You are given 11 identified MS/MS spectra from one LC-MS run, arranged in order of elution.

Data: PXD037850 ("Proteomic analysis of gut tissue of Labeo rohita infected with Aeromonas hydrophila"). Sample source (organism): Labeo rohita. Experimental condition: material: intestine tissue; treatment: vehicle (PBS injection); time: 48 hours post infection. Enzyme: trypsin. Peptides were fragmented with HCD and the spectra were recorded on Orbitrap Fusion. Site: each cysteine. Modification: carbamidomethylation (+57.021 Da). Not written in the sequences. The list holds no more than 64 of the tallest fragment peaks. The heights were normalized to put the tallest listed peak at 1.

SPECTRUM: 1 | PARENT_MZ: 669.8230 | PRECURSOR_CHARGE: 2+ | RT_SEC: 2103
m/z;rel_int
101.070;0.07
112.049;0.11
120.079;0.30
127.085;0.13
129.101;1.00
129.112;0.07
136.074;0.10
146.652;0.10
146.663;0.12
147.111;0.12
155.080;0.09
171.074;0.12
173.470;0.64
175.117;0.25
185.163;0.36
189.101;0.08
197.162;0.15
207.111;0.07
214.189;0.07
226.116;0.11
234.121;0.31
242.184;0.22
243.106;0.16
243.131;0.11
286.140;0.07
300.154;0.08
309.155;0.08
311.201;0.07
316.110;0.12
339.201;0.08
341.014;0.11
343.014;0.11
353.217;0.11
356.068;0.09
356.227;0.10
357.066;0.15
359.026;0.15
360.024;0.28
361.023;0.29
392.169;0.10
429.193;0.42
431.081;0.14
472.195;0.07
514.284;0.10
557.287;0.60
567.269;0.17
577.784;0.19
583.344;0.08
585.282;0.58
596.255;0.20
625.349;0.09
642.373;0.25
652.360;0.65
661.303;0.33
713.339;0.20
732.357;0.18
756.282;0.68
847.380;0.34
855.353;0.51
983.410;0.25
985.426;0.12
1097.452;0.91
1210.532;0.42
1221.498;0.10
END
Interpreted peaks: y1+ +R at 175.117, y3+ +GC at 392.169, y5+ +GF at 596.255, y6+ +C at 756.282, y7+ +V at 855.353, y8+ +Q at 983.410, y9+ +N at 1097.452, y10+ +L at 1210.532, b2+ +KL at 242.184, b3+ +N at 356.227, b3-NH3+ at 339.201, a2+ at 214.189, precursor-NH3++ at 661.303, imm Q at 101.070, imm F at 120.079, imm R at 129.112
Possible peptides:
#1 KLNQVCGFGCR (confidence 99%)
Modified residues: only the fixed ones
Precursor error: -1.4 ppm
Organism: Labeo rohita
Order taken from the database: G7-F8, G9-C10

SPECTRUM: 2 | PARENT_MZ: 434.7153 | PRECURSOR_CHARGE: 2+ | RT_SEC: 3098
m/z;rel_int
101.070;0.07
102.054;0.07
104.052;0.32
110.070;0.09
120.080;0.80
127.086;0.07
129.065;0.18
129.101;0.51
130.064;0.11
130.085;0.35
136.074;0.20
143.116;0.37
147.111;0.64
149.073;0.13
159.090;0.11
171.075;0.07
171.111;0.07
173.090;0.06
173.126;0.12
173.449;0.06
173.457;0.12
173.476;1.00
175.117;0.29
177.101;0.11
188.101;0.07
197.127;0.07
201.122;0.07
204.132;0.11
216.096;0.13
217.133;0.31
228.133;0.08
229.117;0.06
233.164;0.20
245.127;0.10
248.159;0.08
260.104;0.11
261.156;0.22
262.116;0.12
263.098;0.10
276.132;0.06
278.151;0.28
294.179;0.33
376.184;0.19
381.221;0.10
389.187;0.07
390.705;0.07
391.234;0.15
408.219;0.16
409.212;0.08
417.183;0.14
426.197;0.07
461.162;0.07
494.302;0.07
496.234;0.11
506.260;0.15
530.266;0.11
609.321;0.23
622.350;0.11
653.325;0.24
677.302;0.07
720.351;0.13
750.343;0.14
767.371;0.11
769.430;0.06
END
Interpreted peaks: y1+ +K at 147.111, y2+ +M at 278.151, y3+ +L at 391.234, y4+ +D at 506.260, y5+ +F at 653.325, y6+ +N at 767.371, b2+ +TN at 216.096, y1-H2O+ at 129.101, y1-NH3+ at 130.085, y6-NH3+ at 750.343, b4-NH3+ at 461.162, a2+ at 188.101, precursor-NH3++ at 426.197, internal FDL at 376.184, imm M at 104.052, imm F at 120.080
Possible peptides:
#1 TNFDLMK (confidence 99%)
Modified residues: none
Precursor error: +0.0 ppm
Organism: Labeo rohita
Order taken from the database: none

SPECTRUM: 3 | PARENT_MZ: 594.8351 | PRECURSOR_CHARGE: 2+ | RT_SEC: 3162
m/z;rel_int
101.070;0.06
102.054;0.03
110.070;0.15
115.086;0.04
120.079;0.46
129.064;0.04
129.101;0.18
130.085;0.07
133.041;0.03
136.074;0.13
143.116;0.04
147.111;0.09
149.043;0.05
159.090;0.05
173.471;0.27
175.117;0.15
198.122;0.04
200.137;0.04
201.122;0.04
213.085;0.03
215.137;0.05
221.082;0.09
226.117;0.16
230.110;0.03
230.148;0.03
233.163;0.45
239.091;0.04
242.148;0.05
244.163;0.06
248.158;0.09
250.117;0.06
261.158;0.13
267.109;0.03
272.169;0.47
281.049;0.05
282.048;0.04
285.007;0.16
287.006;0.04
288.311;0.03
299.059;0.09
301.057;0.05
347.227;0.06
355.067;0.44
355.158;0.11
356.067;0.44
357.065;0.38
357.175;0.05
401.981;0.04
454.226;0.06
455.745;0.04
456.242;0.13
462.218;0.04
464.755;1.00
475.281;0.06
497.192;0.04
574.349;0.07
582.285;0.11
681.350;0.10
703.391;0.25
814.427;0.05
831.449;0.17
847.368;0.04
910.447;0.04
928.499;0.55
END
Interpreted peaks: y1+ +K at 147.111, y2+ +T at 248.158, y3+ +V at 347.227, y4+ +Q at 475.281, y5+ +V at 574.349, y6+ +E at 703.391, y7+ +Q at 831.449, y8+ +P at 928.499, y8++ at 464.755, b2+ +FL at 261.158, y1-H2O+ at 129.101, y1-NH3+ at 130.085, y2-H2O+ at 230.148, y7-NH3+ at 814.427, y8-H2O++ at 455.745, y8-NH3++ at 456.242, a2+ at 233.163, internal PQ-CO at 198.122, internal VT at 201.122, internal PQ at 226.117, internal PQE at 355.158, internal QEV at 357.175, internal PQEV at 454.226, internal PQEVQ at 582.285, internal PQEVQV at 681.350, imm Q at 101.070, imm E at 102.054, imm F at 120.079
Possible peptides:
#1 FLPQEVQVTK (confidence 99%)
Modified residues: none
Precursor error: +0.5 ppm
Organism: Labeo rohita
Order taken from the database: F1-L2

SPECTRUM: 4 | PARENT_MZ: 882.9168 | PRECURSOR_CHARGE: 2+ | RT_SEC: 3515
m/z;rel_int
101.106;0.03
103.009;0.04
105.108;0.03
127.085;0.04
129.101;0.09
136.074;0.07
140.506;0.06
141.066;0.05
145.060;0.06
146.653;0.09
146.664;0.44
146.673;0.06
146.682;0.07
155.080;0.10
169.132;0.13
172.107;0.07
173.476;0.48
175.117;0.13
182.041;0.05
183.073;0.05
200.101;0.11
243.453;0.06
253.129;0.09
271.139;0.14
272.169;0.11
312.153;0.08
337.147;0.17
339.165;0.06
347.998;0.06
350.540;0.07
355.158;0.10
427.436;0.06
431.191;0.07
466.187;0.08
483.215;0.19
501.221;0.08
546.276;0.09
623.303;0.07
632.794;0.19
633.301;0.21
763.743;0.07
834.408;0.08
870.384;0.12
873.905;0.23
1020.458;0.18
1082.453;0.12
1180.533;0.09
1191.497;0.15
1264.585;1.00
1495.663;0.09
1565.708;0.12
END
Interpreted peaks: y1+ +R at 175.117, y7+ at 834.408, y9+ +GE at 1020.458, y11+ +PF at 1264.585, y11++ at 632.794, y14+ +ATE at 1565.708, b2+ +QA at 200.101, b3+ +A at 271.139, b5+ +TE at 501.221, b2-NH3+ at 183.073, b3-H2O+ at 253.129, b4-NH3+ at 355.158, b5-H2O+ at 483.215, a2+ at 172.107, precursor-H2O++ at 873.905, internal EPFG at 431.191, y11++ 13C at 633.301
Possible peptides:
#1 QAATEPFGEQAEVTMR (confidence 90%)
Modified residues: none
Precursor error: +2.4 ppm
Organism: Labeo rohita
Order taken from the database: Q1-A2, T4-E5, P6-F7, G8-E9, Q10-M15

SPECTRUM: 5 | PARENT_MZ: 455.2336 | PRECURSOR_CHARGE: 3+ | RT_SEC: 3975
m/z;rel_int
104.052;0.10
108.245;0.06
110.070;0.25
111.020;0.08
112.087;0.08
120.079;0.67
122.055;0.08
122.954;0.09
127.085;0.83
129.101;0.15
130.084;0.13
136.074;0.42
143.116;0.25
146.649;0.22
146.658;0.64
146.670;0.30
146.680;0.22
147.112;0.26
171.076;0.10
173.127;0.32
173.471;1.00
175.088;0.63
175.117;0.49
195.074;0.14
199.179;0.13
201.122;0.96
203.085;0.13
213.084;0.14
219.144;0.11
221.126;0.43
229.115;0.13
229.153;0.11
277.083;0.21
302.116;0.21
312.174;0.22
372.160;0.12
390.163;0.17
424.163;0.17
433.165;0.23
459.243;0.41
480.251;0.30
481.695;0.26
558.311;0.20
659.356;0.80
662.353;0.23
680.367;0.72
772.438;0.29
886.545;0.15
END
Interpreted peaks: y1+ +R at 175.117, y2+ +H at 312.174, y3+ +F at 459.243, y4+ +V at 558.311, y5+ +T at 659.356, y6+ +I at 772.438, b2+ +AM at 203.085, a2+ at 175.088, internal EM[Oxidation]L at 390.163, imm M at 104.052, imm H at 110.070, imm R-NH3 at 112.087, imm F at 120.079
Possible peptides:
#1 AMEM[Oxidation]LITVFHR (confidence 95%)
Modified residues: oxidation on M4
Precursor error: +0.1 ppm
Order taken from the database: A1-M2, E3-L5

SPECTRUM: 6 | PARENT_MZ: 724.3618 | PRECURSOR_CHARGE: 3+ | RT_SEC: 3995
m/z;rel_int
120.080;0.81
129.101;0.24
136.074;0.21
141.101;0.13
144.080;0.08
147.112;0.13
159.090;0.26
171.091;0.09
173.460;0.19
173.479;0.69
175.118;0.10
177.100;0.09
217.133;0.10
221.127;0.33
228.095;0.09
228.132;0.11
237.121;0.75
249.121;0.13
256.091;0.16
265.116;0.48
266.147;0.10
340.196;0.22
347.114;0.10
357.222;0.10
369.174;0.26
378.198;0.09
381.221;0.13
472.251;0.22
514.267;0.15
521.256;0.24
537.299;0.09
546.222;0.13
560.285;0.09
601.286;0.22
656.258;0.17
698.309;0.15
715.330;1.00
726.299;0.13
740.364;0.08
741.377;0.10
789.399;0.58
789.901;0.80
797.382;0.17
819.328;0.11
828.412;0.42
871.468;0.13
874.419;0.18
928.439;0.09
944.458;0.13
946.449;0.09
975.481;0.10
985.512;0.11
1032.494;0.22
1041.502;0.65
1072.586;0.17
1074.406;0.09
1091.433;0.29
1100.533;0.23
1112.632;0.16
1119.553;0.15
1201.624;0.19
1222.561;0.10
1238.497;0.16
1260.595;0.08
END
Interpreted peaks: y1+ +K at 147.112, y3+ +PH at 381.221, y8+ at 740.364, y9+ +G at 797.382, y10+ +F at 944.458, y11+ +P at 1041.502, y11++ at 521.256, y17++ at 789.399, b2+ +TY at 265.116, b3+ +I at 378.198, b9+ at 946.449, y1-H2O+ at 129.101, b9-H2O+ at 928.439, a2+ at 237.121, internal PPA at 266.147, internal PPASLA at 537.299, imm F at 120.080, imm Y at 136.074, y17++ 13C at 789.901
Possible peptides:
#1 TYITDPPASLAPFGGGSSAPHK (confidence 90%)
Modified residues: none
Precursor error: -2.7 ppm
Order taken from the database: T1-Y2, T4-D5, P6-S9, L10-A11, G15-A19, P20-H21
Probably co-isolated: WCDNFPIANGPR (2+, m/z 723.83): y1+ at 175.118, b2+ at 347.114, y5+ at 514.267, y8+ at 871.468, y9+ at 985.512, y10+ at 1100.533

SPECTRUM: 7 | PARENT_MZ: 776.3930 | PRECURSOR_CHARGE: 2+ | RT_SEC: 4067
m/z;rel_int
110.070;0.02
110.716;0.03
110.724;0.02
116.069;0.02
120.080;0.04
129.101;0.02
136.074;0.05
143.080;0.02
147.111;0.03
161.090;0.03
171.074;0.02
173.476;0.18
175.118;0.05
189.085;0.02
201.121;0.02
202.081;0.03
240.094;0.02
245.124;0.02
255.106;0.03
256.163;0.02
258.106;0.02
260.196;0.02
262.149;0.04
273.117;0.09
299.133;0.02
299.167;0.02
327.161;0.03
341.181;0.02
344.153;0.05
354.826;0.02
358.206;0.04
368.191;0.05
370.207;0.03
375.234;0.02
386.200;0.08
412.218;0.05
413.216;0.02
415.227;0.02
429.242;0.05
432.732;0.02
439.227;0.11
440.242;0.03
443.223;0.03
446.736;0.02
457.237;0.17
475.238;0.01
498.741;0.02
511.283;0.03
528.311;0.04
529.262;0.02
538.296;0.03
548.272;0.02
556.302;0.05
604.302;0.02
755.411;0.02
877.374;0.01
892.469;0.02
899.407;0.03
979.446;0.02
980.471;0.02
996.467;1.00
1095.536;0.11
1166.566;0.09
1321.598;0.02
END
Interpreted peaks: y1+ +R at 175.118, y9+ at 899.407, y10+ +P at 996.467, y10++ at 498.741, y11+ +V at 1095.536, y11++ at 548.272, y12+ +A at 1166.566, b3+ +SGG at 202.081, b4+ +A at 273.117, b5+ +L at 386.200, b6+ +A at 457.237, b7+ +V at 556.302, y10-NH3+ at 979.446, b4-H2O+ at 255.106, b5-H2O+ at 368.191, b6-H2O+ at 439.227, b7-H2O+ at 538.296, a4+ at 245.124, a5+ at 358.206, a6+ at 429.242, a7+ at 528.311, internal ALA at 256.163, internal GGAL at 299.167
Possible peptides:
#1 SGGALAVPGPMGPMGPR (confidence 90%)
Modified residues: none
Precursor error: +1.1 ppm
Order taken from the database: S1-G3, G9-P16

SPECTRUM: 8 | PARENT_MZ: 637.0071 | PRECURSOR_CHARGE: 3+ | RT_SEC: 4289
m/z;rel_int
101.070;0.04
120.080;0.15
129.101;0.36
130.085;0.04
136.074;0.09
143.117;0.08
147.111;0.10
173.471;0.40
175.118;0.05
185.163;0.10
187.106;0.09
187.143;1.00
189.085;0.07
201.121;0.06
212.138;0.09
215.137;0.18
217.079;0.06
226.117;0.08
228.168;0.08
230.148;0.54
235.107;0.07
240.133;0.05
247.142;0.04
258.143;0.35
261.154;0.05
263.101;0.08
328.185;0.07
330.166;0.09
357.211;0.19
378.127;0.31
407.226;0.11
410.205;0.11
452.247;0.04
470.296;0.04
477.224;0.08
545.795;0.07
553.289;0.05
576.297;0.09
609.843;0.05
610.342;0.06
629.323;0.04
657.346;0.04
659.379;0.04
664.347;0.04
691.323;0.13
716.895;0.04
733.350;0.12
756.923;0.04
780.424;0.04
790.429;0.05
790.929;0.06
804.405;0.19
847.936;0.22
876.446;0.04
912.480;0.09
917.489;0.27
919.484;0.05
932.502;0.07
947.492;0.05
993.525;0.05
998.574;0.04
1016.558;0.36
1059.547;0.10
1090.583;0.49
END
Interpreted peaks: y1+ +K at 147.111, y4+ +FSA at 452.247, y5+ +T at 553.289, y7+ +VQ at 780.424, y10+ +GGV at 993.525, y11+ +P at 1090.583, y11++ at 545.795, y12++ +K at 609.843, y13++ +V at 659.379, y14++ +D at 716.895, y15++ +F at 790.429, y16++ +D at 847.936, b2+ +TL at 215.137, b3+ +D at 330.166, b4+ +F at 477.224, b6+ +DV at 691.323, y1-H2O+ at 129.101, y1-NH3+ at 130.085, y2-NH3+ at 201.121, y9-NH3+ at 919.484, a2+ at 187.143, internal DFD at 378.127, imm Q at 101.070, imm F at 120.080, y12++ 13C at 610.342, y15++ 13C at 790.929
Possible peptides:
#1 TLDFDVKPGGVVQTFSAK (confidence 99%)
Modified residues: none
Precursor error: +0.1 ppm
Order taken from the database: T1-L2, G9-V11, V12-Q13, F15-A17

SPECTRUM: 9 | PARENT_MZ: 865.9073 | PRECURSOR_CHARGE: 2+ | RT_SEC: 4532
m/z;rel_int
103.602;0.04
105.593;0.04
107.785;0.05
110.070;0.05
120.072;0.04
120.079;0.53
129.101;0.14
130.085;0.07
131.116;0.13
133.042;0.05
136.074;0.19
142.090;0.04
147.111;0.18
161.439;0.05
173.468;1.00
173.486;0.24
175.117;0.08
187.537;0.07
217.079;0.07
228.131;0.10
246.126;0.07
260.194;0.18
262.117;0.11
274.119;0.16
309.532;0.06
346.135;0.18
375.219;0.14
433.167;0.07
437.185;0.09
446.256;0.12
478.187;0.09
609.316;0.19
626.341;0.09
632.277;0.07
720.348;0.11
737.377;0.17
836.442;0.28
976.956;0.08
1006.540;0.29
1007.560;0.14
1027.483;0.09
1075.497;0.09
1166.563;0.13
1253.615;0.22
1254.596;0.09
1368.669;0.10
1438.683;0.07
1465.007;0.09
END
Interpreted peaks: y1+ +K at 147.111, y2+ +I at 260.194, y3+ +D at 375.219, y4+ +A at 446.256, y5+ +Y at 609.316, y6+ +Q at 737.377, y7+ +V at 836.442, y9+ +GI at 1006.540, y10+ +C at 1166.563, y11+ +S at 1253.615, b2+ +DT at 217.079, b4+ +FN at 478.187, y1-H2O+ at 129.101, y1-NH3+ at 130.085, y6-NH3+ at 720.348, b3-H2O+ at 346.135, internal VQ at 228.131, internal FN at 262.117, imm F at 120.079, imm C(cam) at 133.042, imm Y at 136.074
Possible peptides:
#1 DTFNSCGIVQYADIK (confidence 99%)
Modified residues: only the fixed ones
Precursor error: +1.1 ppm
Organism: Labeo rohita
Order taken from the database: D1-T2, F3-N4, G7-I8

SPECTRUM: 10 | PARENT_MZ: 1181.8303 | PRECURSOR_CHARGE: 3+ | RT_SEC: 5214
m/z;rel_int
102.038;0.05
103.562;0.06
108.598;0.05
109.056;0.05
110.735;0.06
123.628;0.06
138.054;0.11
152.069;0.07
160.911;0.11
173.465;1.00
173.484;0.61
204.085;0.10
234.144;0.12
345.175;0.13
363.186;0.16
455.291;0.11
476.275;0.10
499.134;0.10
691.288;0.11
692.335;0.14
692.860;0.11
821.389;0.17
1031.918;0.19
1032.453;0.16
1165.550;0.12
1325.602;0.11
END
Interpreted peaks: y2+ +SK at 234.144, y3+ +E at 363.186, y4+ +I at 476.275, y6+ +SE at 692.335, y7+ +E at 821.389, y11+ at 1165.550, y12+ +C at 1325.602, y18++ at 1031.918, b6+ at 691.288, y3-H2O+ at 345.175
Possible peptides:
#1 NFDAGWCTIGASSNPCSETYCGSSIESEIESK (confidence 90%)
Modified residues: only the fixed ones
Precursor error: +4.0 ppm
Order taken from the database: N1-W6, C7-N14, P15-Y20, G22-I25, S27-E28, S31-K32

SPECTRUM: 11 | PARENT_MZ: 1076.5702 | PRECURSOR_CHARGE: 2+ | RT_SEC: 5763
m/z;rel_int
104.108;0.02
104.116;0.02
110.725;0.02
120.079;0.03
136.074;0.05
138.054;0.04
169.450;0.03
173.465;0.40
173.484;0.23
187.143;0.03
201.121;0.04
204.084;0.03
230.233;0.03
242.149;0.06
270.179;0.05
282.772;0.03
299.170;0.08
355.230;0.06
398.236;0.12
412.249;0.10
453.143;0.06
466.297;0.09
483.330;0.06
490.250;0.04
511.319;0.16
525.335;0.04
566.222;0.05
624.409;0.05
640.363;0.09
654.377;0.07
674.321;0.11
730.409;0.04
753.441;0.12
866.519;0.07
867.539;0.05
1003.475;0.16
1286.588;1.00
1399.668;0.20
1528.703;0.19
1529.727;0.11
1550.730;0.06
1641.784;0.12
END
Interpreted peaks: y5+ at 674.321, y8+ +SEL at 1003.475, y11+ +PAD at 1286.588, y12+ +I at 1399.668, y13+ +E at 1528.703, y14+ +I at 1641.784, b3+ +VGL at 270.179, b4+ +Q at 398.236, b5+ +L at 511.319, b6+ +I at 624.409, b7+ +E at 753.441, b8+ +I at 866.519, internal LQ at 242.149, internal GLQ at 299.170, internal LQL at 355.230, internal GLQL at 412.249
Possible peptides:
#1 VGLQLIEIPADSELPESWR (confidence 90%)
Modified residues: none
Precursor error: +2.2 ppm
Order taken from the database: V1-L3, P9-D11, S12-L14, P15-R19